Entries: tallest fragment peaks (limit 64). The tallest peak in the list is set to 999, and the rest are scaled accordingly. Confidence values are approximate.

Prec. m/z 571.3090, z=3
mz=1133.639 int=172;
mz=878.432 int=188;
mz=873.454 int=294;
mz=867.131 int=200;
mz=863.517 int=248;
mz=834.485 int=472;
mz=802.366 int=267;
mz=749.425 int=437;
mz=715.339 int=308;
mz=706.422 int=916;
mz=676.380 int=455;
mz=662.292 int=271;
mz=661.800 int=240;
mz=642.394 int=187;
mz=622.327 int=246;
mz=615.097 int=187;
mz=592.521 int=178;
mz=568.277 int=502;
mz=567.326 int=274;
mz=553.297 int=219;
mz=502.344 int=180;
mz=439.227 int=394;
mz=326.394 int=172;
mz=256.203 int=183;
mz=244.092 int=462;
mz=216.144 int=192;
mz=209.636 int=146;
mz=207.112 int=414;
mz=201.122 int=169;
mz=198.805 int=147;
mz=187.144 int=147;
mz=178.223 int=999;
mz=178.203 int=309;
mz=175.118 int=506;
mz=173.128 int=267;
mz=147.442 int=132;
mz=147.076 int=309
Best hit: SSSVFAGK[GG]QGFITLR, probable
PTMs: a diglycine remnant of ubiquitin on K8 | Formula: C76H122N22O23 | Calculated mass: 1710.9053 Da | Order not shown by the fragments: S1-V4, F5-A6, G7-K8, G10-F11, I12-L14
Interpreted peaks: y1 +R 175.118, y4 +ITL 502.344, y6 +GF 706.422, y7 +Q 834.485, y9 +GK[GG] 1133.639, y9^2 567.326, y11^2 +FA 676.380, b8 878.432, b3-H2O 244.092, a2 147.076

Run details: The specimen is from Homo sapiens. Experimental condition: strain: HEK293T; material: cells; genotype: mysterin wild type overexpression; extract: K-ε-GG ubiquitin remnant peptide enrichment. The peptides result from digestion with trypsin. The instrument was Orbitrap Fusion Lumos, and the fragmentation method was HCD.